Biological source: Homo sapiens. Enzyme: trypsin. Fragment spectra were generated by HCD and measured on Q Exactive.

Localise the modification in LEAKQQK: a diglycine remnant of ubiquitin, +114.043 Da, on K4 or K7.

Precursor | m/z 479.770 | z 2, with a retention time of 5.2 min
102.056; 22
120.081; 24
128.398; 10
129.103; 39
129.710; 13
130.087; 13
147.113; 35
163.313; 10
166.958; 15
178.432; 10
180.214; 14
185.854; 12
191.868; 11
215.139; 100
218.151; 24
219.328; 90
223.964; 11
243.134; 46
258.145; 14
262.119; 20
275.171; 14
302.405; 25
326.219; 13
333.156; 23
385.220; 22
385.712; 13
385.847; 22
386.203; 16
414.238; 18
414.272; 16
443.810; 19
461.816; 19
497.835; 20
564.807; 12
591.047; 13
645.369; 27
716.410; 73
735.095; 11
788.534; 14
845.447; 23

site: K4 | peptide: LEAK(gg)QQK. y1 at 147.113 and y2 at 275.171 can be explained by K4 but not by K7.

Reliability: 0.99
Marked peaks:
147.11	y1
275.17	y2
645.37	y4
716.41	y5
845.45	y6
243.13	b2
129.10	y1-H2O
130.09	y1-NH3
258.15	y2-NH3
385.22	y3-H2O
386.20	y3-NH3
215.14	a2
102.06	imm E